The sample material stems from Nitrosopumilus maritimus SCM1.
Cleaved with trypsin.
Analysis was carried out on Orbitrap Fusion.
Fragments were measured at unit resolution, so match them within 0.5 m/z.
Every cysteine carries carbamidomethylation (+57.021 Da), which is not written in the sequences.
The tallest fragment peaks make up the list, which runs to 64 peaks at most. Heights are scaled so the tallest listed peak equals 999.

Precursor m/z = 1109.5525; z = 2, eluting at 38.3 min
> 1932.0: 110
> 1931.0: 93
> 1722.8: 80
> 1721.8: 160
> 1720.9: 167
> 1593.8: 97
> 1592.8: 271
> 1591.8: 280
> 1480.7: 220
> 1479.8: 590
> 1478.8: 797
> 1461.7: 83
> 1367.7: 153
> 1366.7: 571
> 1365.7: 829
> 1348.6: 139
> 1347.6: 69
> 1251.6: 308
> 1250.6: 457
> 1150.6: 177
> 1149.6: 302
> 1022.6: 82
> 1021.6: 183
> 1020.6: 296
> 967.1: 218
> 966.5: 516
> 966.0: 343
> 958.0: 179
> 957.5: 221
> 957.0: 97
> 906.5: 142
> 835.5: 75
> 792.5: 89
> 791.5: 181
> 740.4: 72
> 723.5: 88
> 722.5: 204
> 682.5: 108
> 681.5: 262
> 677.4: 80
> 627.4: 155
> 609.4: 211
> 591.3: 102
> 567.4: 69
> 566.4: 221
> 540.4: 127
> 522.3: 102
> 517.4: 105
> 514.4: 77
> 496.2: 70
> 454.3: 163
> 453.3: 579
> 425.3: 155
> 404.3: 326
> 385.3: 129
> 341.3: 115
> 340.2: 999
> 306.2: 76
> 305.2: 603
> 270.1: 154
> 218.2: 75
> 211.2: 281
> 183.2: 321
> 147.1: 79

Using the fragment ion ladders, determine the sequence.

The 2+ precursor ion, m/z 1109.5525, has neutral mass 2217.090 Da.

The y ions, taken from the C-terminus, build up from water plus a proton (19.018):
y2 218.2: +199.2 = possibly A + K/Q
y3 305.2: +87.0 = S
y4 404.3: +99.1 = V
y5 517.4: +113.1 = L/I
y6 677.4: +160.0 = C(+57.02)
y7 791.5: +114.1 = N
y8 906.5: +115.0 = D
y9 1020.6: +114.1 = N
y10 1149.6: +129.0 = E
y11 1250.6: +101.0 = T
y12 1365.7: +115.1 = D
y13 1478.8: +113.1 = L/I
y14 1591.8: +113.0 = L/I
y15 1720.9: +129.1 = E
y17 1931.0: +210.1 = possibly L/I + P
Step from the last y ion to MH+: 287.1 = possibly M + R, or T + W

From the N-terminus, the b series, with one proton (1.007) as its origin:
b? 385.3: +384.3 = a stretch that the mass alone does not identify
b? 627.4: +242.1 = possibly E + L/I, or K/Q + N
b? 740.4: +113.0 = L/I

Given the precursor mass, the b ion at 385.3 and the y ion at 1931.0 break bonds that are 97.2 apart: P
Given the precursor mass, the b ion at 385.3 and the y ion at 1720.9 break bonds that are 112.9 apart: L/I

Together the steps give [287.1]PLELLDTENDNCLVS[199.2], with each open stretch written as its mass. Any L could be I.

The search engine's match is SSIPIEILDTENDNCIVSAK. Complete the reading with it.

The gap of 287.1 is SSI, calculated 287.148.
The gap of 199.2 is AK, calculated 199.132.
Total: 2217.083 Da calculated, 2217.090 Da from the precursor.

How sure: 99%
Peak labels: 218.2: y2; 270.1: b3-18; 305.2: y3; 385.3: b4; 404.3: y4; 517.4: y5; 566.4: y10-18^2; 609.4: b6-18; 627.4: b6; 677.4: y6; 722.5: b7-18; 723.5: b7-18 isotope; 740.4: b7; 791.5: y7; 792.5: y7 isotope; 835.5: b8-18; 906.5: y8; 957.0: y17-18^2; 966.0: y17^2; 1020.6: y9; 1021.6: y9 isotope; 1149.6: y10; 1150.6: y10 isotope; 1250.6: y11; 1251.6: y11 isotope; 1347.6: y12-18; 1348.6: y12-17; 1365.7: y12; 1366.7: y12 isotope; 1461.7: y13-17; 1478.8: y13; 1479.8: y13 isotope; 1591.8: y14; 1592.8: y14 isotope; 1720.9: y15; 1721.8: y15 isotope; 1931.0: y17; 1932.0: y17 isotope